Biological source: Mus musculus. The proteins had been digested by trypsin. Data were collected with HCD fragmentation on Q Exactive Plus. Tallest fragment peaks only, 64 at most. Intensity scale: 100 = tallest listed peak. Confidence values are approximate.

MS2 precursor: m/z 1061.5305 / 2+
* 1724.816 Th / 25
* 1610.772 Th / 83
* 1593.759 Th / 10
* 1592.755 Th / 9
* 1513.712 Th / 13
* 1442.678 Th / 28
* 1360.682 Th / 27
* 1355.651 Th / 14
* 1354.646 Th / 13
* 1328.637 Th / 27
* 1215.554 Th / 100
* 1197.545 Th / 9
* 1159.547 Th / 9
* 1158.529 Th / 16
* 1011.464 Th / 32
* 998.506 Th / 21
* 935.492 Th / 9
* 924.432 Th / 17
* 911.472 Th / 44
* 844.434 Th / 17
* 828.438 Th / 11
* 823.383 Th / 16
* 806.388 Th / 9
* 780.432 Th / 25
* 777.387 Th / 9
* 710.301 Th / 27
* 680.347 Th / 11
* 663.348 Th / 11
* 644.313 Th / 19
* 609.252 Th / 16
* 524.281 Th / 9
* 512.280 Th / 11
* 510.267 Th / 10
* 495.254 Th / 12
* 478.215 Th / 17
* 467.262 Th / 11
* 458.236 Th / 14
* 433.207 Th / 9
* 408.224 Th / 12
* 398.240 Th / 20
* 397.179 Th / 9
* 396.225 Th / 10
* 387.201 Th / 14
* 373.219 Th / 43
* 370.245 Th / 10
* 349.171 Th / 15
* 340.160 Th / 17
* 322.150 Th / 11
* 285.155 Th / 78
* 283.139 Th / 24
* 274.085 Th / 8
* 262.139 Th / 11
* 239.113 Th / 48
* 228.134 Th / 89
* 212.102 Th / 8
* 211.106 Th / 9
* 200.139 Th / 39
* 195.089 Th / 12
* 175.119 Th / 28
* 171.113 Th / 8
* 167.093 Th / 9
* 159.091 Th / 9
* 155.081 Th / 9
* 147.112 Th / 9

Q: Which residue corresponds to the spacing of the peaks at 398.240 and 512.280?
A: Taking the difference yields 114.040, in agreement with asparagine (N), residue mass 114.043.

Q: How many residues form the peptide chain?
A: The peptide has 20 residues.

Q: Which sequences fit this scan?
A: NLGINPANIGFSTLTMESDK - 0.99

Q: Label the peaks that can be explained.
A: 147.11 y1, 171.11 internal LG, 200.14 a2, 211.11 b2-NH3, 212.10 internal NP, 228.13 b2, 262.14 y2, 283.14 internal NPA, 285.16 b3, 349.17 y3, 370.25 a4, 396.23 internal INPA, 397.18 internal NPAN, 398.24 b4, 478.22 y4, 495.25 b5-NH3, 512.28 b5, 609.25 y5, 663.35 b7-NH3, 710.30 y6, 777.39 b8-NH3, 823.38 y7, 924.43 y8, 1011.46 y9, 1158.53 y10, 1197.55 y11-H2O, 1215.55 y11, 1328.64 y12, 1442.68 y13, 1513.71 y14, 1592.76 y15-H2O, 1593.76 y15-H2O iso1, 1610.77 y15, 1724.82 y16

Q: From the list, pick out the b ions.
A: b2, b3, b4 and b5.

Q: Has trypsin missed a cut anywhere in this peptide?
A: There are none.